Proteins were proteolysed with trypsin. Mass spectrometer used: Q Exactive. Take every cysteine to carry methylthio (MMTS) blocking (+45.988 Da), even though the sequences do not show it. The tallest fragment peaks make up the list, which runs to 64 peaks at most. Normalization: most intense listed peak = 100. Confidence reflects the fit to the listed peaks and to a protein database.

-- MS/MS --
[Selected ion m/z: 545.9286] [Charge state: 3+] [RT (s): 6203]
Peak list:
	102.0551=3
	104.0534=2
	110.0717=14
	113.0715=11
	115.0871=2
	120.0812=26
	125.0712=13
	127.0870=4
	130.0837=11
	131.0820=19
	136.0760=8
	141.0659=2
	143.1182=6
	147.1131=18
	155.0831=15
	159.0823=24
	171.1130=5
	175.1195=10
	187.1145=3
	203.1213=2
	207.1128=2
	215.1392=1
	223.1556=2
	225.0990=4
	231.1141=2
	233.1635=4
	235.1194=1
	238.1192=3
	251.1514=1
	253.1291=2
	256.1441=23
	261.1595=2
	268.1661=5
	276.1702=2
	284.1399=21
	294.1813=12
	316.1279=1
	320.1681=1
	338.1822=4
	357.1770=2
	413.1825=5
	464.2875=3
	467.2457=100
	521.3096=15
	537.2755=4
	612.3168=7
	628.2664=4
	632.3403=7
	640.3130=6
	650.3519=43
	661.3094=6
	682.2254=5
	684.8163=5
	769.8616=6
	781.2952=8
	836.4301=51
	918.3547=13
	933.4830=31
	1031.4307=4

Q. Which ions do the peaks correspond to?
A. Imm-E at 102.0551, Imm-H at 110.0717, a2 at 127.0870, b2 at 155.0831, y1 at 175.1195, b3 at 268.1661, y10^2 at 628.2664, y5 at 682.2254, y11^2 at 684.8163, y13^2 at 769.8616, y6 at 781.2952, y7 at 918.3547, y8 at 1031.4307

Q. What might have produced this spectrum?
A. {"PGIISHIHVENCDR": 0.99}

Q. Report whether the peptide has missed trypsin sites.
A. Count: 0.

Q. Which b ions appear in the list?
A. b2 and b3.

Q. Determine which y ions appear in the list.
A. y1, y5, y6, y7, y8, y10, y11 and y13.